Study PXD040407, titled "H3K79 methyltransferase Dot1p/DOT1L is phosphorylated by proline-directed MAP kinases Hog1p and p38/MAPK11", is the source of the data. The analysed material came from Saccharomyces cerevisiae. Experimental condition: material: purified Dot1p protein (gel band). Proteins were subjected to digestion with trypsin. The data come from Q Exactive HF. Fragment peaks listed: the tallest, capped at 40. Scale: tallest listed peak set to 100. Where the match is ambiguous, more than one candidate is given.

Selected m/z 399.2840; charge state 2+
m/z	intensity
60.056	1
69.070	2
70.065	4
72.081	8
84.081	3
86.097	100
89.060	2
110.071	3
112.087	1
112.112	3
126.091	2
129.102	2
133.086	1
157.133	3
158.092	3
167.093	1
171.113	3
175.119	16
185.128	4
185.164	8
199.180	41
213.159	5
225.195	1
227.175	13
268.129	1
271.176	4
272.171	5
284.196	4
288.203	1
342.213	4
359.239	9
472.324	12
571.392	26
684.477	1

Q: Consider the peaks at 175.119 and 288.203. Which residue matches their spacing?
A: The spacing of 113.084 matches leucine or isoleucine (L/I), whose residue mass is 113.084.

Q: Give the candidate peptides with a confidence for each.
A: LIVIAIR 0.99

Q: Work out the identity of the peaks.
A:
imm. V	72.081
imm. L/I	86.097
imm. R-NH3	112.087
internal IA-CO	157.133
y1-NH3+	158.092
y1+	175.119
internal IA	185.128
internal IV-CO	185.164
a2+	199.180
internal IV	213.159
b2+	227.175
y2-NH3+	271.176
internal VIA	284.196
y2+	288.203
y3-NH3+	342.213
y3+	359.239
y4+	472.324
y5+	571.392
y6+	684.477